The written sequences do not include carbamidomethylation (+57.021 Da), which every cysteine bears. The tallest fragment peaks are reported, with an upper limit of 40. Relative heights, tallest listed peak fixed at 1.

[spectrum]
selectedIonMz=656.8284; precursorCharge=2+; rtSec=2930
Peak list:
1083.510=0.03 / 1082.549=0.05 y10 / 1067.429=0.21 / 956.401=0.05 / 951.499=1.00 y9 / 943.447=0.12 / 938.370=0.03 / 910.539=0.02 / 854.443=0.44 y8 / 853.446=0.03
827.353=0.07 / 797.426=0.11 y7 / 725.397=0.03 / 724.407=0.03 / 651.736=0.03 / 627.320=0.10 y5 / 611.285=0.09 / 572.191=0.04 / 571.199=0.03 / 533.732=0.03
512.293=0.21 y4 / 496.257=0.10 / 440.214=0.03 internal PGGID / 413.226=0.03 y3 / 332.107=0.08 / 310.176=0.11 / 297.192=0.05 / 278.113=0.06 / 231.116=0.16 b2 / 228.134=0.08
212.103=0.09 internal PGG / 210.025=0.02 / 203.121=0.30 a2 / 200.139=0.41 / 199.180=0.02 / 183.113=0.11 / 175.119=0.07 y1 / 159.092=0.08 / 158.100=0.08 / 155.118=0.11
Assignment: MVMPGGIDVHTR
Confidence: secure, 99%
Alternative assignments: none close
Mods: none; Formula: C55H93N17O16S2; Theoretical neutral mass: 1311.6428 Da; Bond coverage: 8 of 11; Observed mass: 1311.642 Da; Order taken from the database: M1-V2, G6-I7, H10-T11
Another precursor seems to contribute: NIQESEDWYK (2+, m/z 656.30): b2 228.134, y2 310.176, y3 496.257, y4 611.285, y6 827.353, y7 956.401

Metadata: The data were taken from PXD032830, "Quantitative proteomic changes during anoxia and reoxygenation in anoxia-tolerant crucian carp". Tissue lysis, acetone precipitation, reduction and alkylation, trypsin digestion, ZipTip C18 cleanup; nano-LC on a 50 cm PepMap C18 column with a Q Exactive, data-dependent top-10 HCD, label-free quantification. Recorded for this sample: organism: Carassius carassius. Peptides were produced with trypsin as the protease. The measurements were made on Q Exactive.